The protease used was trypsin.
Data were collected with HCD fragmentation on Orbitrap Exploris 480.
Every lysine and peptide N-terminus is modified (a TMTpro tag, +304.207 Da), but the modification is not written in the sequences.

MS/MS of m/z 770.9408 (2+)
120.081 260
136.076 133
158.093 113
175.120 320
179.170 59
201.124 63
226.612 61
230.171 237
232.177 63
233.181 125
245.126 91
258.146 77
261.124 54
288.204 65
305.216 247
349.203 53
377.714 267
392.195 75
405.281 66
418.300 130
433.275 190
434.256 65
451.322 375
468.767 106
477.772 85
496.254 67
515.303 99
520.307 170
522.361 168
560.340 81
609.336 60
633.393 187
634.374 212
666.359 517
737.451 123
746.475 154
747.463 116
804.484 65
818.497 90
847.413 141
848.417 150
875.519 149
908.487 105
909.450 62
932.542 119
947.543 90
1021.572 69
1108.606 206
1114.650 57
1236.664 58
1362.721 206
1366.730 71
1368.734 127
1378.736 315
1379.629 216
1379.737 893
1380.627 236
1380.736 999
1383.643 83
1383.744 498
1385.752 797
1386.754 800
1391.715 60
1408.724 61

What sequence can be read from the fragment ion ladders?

The precursor at m/z 770.9408, charge 2+, has a neutral mass of 1539.867 Da.

The y series goes from the C-terminus, and its starting value is water plus a proton (19.018):
y1 175.120: +156.102 = R
y 496.254: +321.134 = residues not identified by this step
y 609.336: +113.082 = L/I
y 666.359: +57.023 = G
y 908.487: +242.128 = a gap that fits E + L/I (order open)
y 1021.572: +113.085 = L/I
y 1108.606: +87.034 = S
Subtracting the last y ion from MH+: 432.27 = Q with the terminal +304.21

From the N-terminus, the b series, with one proton (1.007) as its origin:
b1 433.275: +432.268 = Q with the terminal +304.21
b2 520.307: +87.032 = S
b3 633.393: +113.086 = L/I
b4 746.475: +113.082 = L/I
b5 875.519: +129.044 = E
b6 932.542: +57.023 = G

Reading, N- to C-terminus: QSLLEGL<321.134>R (unresolved stretches are given as masses). L is written for L/I.

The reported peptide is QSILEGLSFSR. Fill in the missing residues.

321.134 = SFS (calculated 321.132)
Peptide mass: 1539.858 Da (calculated).

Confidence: very high
Peak annotations:
175.120 y1
496.254 y4
609.336 y5
666.359 y6
908.487 y8
1021.572 y9
1108.606 y10
433.275 b1
520.307 b2
633.393 b3
746.475 b4
875.519 b5
932.542 b6
158.093 y1-NH3
245.126 y2-NH3
392.195 y3-NH3
1114.650 b8-H2O
405.281 a1
258.146 internal GLS
120.081 Imm-F
305.216 intact tag